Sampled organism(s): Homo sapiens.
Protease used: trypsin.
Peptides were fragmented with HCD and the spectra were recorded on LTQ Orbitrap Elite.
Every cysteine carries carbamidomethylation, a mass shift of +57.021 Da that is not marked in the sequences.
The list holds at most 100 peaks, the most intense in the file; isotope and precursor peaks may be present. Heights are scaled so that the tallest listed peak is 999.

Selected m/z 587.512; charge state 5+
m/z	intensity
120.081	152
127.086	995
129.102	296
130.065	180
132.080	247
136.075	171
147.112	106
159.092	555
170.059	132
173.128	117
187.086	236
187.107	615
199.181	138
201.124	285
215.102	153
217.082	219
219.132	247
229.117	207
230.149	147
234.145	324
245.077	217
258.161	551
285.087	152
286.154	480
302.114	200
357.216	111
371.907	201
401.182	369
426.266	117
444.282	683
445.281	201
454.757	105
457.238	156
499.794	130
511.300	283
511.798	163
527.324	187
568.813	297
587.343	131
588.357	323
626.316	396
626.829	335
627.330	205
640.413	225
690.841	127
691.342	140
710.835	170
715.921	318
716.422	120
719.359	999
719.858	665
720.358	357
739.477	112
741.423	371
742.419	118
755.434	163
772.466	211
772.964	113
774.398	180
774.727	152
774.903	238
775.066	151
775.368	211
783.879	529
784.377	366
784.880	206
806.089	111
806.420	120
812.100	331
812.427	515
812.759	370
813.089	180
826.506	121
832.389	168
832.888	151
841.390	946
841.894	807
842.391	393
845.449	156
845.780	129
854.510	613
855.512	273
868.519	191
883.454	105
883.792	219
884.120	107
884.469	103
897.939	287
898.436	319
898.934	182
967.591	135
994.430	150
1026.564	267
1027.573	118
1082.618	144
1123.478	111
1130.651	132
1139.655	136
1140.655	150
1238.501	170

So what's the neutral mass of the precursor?
It is 2932.524 Da, since (m/z − 1.00728) × 5 gives that value.

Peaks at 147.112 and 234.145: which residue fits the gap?
The spacing comes out at 87.033. That corresponds to serine (S), residue mass 87.032.

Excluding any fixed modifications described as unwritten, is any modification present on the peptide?
Negative.

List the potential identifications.
VWDVIGRSLIIDEGEDDLGRGGHPLSK (99%)

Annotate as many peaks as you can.
ion	m/z
y1	147.112
y2	234.145
y4	444.282
y9++	454.757
y10++	511.300
y11++	568.813
y12++	626.316
y13++	690.841
y14++	719.359
y15++	783.879
y16++	841.390
y17++	897.939
y22+++	774.398
y23+++	812.100
y25+++	883.454
b2	286.154
b3	401.182
b8++	457.238
b9	1026.564
b10	1139.655
y1-H2O	129.102
y4-H2O	426.266
y14-NH3++	710.835
y15-NH3++	775.368
y16-H2O++	832.389
a2	258.161
int. SL-CO	173.128
int. DV-CO	187.107
int. SL	201.124
int. DV	215.102
int. DE-CO	217.082
int. ID	229.117
int. DE	245.077
int. WD	302.114
Imm-W	159.092
y4 M+1	445.281
y10++ M+1	511.798
y13++ M+1	691.342
y14++ M+1	719.858
y14++ M+2	720.358
y22+++ M+1	774.727
y22+++ M+2	775.066
y15++ M+1	784.377
y15++ M+2	784.880
y23+++ M+1	812.427
y23+++ M+2	812.759
y23+++ M+3	813.089
y16-H2O++ M+1	832.888
y16++ M+1	841.894
y16++ M+2	842.391
y25+++ M+1	883.792
y25+++ M+2	884.120
y17++ M+1	898.436
y17++ M+2	898.934
b9 M+1	1027.573
b10 M+1	1140.655

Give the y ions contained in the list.
y1, y2, y4, y9, y10, y11, y12, y13, y14, y15, y16, y17, y22, y23 and y25.